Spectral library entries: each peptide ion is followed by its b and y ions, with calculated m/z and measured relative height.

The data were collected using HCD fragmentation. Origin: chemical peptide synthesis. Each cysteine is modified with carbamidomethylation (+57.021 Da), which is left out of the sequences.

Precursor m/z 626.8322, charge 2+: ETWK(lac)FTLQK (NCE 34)
mz[147.1128]=1.00 y1
mz[231.0975]=0.37 b2
mz[275.1714]=0.35 y2
mz[388.2554]=0.31 y3
mz[489.3031]=0.45 y4
mz[511.7871]=0.16 y7++
mz[636.3715]=0.97 y5
mz[836.4876]=0.52 y6

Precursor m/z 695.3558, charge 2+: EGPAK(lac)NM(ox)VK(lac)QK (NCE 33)
mz[147.1128]=0.33 y1
mz[187.0713]=0.08 b2
mz[275.1714]=0.25 y2
mz[284.1241]=0.11 b3
mz[355.1612]=0.05 b4
mz[475.2875]=0.60 y3
mz[518.2788]=0.11 y7++
mz[553.7974]=0.03 y8++
mz[555.2773]=0.08 b5
mz[574.3559]=0.25 y4
mz[602.3237]=0.69 y9++
mz[630.8345]=0.14 y10++
mz[721.3913]=0.23 y5
mz[816.3557]=0.02 b7
mz[835.4342]=1.00 y6
mz[915.4241]=0.02 b8
mz[1035.5503]=0.46 y7
mz[1106.5874]=0.24 y8
mz[1203.6401]=0.03 y9
mz[1260.6616]=0.03 y10

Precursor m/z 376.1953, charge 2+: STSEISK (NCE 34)
mz[147.1128]=1.00 y1
mz[189.0870]=0.32 b2
mz[234.1448]=0.86 y2
mz[347.2289]=0.23 y3
mz[476.2715]=0.15 y4

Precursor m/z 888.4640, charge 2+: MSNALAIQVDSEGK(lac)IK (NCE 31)
mz[147.1128]=0.56 y1
mz[219.0798]=0.11 b2
mz[260.1969]=0.16 y2
mz[333.1227]=0.49 b3
mz[404.1598]=0.84 b4
mz[460.3130]=0.04 y3
mz[517.3344]=0.56 y4
mz[538.2852]=0.02 y9++
mz[588.2810]=0.33 b6
mz[646.3770]=0.40 y5
mz[701.3651]=0.09 b7
mz[733.4091]=0.18 y6
mz[758.8692]=0.04 b14++
mz[829.4236]=0.03 b8
mz[848.4360]=0.25 y7
mz[928.4921]=0.05 b9
mz[947.5044]=0.43 y8
mz[1075.5630]=0.73 y9
mz[1130.5510]=0.03 b11
mz[1188.6471]=1.00 y10
mz[1259.5936]=0.06 b12
mz[1259.6842]=0.84 y11
mz[1316.6151]=0.03 b13
mz[1372.7682]=0.52 y12
mz[1443.8053]=0.07 y13
mz[1557.8483]=0.02 y14

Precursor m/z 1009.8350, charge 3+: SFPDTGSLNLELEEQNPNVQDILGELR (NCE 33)
mz[175.1190]=0.15 y1
mz[235.1077]=0.06 b2
mz[288.2030]=0.25 y2
mz[417.2456]=0.05 y3
mz[474.2671]=0.34 y4
mz[587.3511]=0.24 y5
mz[605.2566]=0.02 b6
mz[627.3461]=0.16 y11++
mz[700.4352]=0.24 y6
mz[815.4622]=0.33 y7
mz[919.4156]=0.03 b9
mz[943.5208]=0.49 y8
mz[1042.5891]=0.29 y9
mz[1156.6321]=0.17 y10
mz[1161.5422]=0.04 b11
mz[1253.6848]=1.00 y11
mz[1367.7278]=0.15 y12
mz[1495.7864]=0.04 y13
mz[1624.8290]=0.03 y14
mz[1753.8715]=0.03 y15

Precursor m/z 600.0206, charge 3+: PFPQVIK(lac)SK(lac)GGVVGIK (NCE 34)
mz[147.1128]=0.38 y1
mz[245.1284]=0.19 b2
mz[260.1969]=0.05 y2
mz[317.2183]=0.26 y3
mz[342.1812]=0.04 b3
mz[415.2607]=0.05 y8++
mz[416.2867]=0.23 y4
mz[458.7767]=0.04 y9++
mz[470.2398]=0.26 b4
mz[515.3552]=0.05 y5
mz[558.8348]=0.10 y10++
mz[569.3082]=0.44 b5
mz[572.3766]=0.15 y6
mz[629.3981]=1.00 y7
mz[682.3923]=0.30 b6
mz[777.4667]=0.05 y14++
mz[829.5142]=0.29 y8
mz[882.5084]=0.12 b7
mz[916.5462]=0.65 y9
mz[969.5404]=0.04 b8
mz[1116.6624]=0.31 y10
mz[1229.7463]=0.06 y11
mz[1328.8148]=0.04 y12

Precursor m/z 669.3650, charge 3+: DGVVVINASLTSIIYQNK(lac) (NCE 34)
mz[110.0706]=0.02 y1++
mz[173.0557]=0.06 b2
mz[219.1339]=0.01 y1
mz[272.1241]=0.74 b3
mz[371.1925]=0.10 b4
mz[470.2609]=0.01 b5
mz[583.3450]=0.01 b6
mz[818.4512]=1.00 y14++
mz[867.9855]=0.16 y15++

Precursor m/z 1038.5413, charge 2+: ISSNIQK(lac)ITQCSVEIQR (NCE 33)
mz[175.1190]=1.00 y1
mz[201.1234]=0.15 b2
mz[303.1775]=0.29 y2
mz[402.1983]=0.28 b4
mz[416.2616]=0.24 y3
mz[515.2824]=0.20 b5
mz[545.3042]=0.28 y4
mz[643.3409]=0.20 b6
mz[644.3726]=0.10 y5
mz[731.4046]=0.20 y6
mz[843.4570]=0.18 b7

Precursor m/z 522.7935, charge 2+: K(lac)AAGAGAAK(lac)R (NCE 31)
mz[175.1190]=0.17 y1
mz[272.1605]=0.58 b2
mz[287.6690]=0.01 y5++
mz[300.1610]=0.02 b7++
mz[323.1876]=0.01 y6++
mz[343.1976]=0.52 b3
mz[351.6983]=0.01 y7++
mz[375.2350]=0.03 y2
mz[400.2191]=0.06 b4
mz[446.2722]=0.07 y3
mz[471.2562]=0.04 b5
mz[517.3093]=0.05 y4
mz[528.2776]=0.02 b6
mz[574.3307]=0.32 y5
mz[599.3148]=0.01 b7
mz[645.3679]=0.19 y6
mz[670.3519]=0.01 b8
mz[702.3893]=0.56 y7
mz[773.4265]=1.00 y8
mz[844.4636]=0.29 y9
mz[870.4680]=0.01 b9

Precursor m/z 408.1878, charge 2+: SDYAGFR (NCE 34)
mz[175.1190]=0.69 y1
mz[203.0663]=0.24 b2
mz[322.1874]=0.09 y2
mz[366.1296]=0.03 b3
mz[379.2088]=0.65 y3
mz[450.2459]=1.00 y4
mz[613.3093]=0.71 y5
mz[728.3362]=0.13 y6